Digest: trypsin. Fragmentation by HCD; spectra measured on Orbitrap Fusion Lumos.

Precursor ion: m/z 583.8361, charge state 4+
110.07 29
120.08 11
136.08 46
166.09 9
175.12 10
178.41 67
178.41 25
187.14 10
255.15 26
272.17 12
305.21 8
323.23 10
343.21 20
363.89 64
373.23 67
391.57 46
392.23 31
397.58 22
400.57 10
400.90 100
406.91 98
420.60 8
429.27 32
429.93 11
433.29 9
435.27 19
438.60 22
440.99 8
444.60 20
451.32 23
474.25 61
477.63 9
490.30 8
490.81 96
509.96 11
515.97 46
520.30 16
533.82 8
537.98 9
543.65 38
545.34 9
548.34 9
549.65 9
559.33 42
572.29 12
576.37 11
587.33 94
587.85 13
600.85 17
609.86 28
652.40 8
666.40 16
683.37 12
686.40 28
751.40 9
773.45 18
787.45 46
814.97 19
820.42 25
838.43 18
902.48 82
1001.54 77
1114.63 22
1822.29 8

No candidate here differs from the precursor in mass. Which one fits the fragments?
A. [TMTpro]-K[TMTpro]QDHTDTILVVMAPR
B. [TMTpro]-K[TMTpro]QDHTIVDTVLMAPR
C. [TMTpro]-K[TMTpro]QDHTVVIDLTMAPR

(B)
The matched b and y ions number 12 for A, 22 for B and 11 for C.

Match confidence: 0.99
Explained peaks: 406.91 is b5^3+ | 490.81 is b3^2+ | 587.33 is y5 | 902.48 is y8 | 1001.54 is y9 | 373.23 is b4^3+ | 474.25 is y4 | 515.97 is b8^3+ | 787.45 is y7 | 559.33 is b4^2+ | 110.07 is H immonium | 686.40 is y6 | 609.86 is b5^2+ | 255.15 is y2-NH3 | 1114.63 is y10 | 343.21 is y3 | 444.60 is b6^3+ | 814.97 is b9-H2O^2+ | 773.45 is b8^2+ | 600.85 is b5-H2O^2+ | 666.40 is b6^2+ | 272.17 is y2 | 175.12 is y1 | 477.63 is b7^3+ | 549.65 is b9^3+ | 433.29 is b2^2+ | 305.21 is whole tag